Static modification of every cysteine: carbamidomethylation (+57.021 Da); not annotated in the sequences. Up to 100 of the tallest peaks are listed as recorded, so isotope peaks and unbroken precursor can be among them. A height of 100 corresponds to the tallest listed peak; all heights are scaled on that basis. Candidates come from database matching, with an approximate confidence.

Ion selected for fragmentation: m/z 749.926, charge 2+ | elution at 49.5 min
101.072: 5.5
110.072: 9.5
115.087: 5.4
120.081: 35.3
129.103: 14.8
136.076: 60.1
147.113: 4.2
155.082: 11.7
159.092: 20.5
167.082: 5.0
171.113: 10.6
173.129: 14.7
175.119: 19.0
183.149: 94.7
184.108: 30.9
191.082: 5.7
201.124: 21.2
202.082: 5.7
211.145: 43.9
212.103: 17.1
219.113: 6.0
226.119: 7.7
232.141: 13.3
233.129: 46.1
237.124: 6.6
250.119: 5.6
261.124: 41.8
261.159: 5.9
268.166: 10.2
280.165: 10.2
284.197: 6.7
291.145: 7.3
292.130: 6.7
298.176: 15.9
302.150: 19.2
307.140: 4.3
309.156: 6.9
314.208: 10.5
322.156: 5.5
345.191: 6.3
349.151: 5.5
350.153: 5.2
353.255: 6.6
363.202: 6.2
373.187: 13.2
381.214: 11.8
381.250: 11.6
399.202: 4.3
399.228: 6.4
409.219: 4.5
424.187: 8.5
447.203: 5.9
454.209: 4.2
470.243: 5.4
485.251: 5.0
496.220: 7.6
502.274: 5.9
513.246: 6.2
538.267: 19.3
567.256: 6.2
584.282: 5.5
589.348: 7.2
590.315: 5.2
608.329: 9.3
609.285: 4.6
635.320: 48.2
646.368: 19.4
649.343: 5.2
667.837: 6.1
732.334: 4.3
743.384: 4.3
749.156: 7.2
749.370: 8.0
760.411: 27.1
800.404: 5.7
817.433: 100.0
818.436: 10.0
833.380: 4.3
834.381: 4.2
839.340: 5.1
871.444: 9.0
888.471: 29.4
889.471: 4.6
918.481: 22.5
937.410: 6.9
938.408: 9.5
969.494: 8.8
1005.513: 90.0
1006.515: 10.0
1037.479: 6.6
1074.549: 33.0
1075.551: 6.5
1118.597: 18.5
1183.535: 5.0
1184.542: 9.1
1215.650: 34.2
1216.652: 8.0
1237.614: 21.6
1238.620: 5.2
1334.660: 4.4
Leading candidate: LGLPISTPAFNVNR
Probability: 99%
Explained intensity: 32% | Bonds covered: 9 of 13 | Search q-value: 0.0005
Explained peaks: [(175.119, "y1"), (502.274, "y4"), (649.343, "y5"), (817.433, "y7"), (409.219, "y7^2"), (918.481, "y8"), (1005.513, "y9"), (1118.597, "y10"), (1215.650, "y11"), (608.329, "y11^2"), (171.113, "b2"), (284.197, "b3"), (381.250, "b4"), (485.251, "y4-NH3"), (800.404, "y7-NH3"), (353.255, "a4"), (268.166, "GLP internal"), (280.165, "PIS-H2O internal"), (298.176, "PIS internal"), (399.228, "PIST internal"), (120.081, "imm F"), (818.436, "y7 13C"), (1006.515, "y9 13C"), (1216.652, "y11 13C")]

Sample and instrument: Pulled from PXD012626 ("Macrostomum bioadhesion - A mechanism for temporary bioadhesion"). Source species: Macrostomum lignano. Experimental condition: strain: DV1; material: tail tissue; extract: deglycosylated. Peptides were produced with trypsin as the protease. Fragment spectra were generated by HCD and measured on Q Exactive.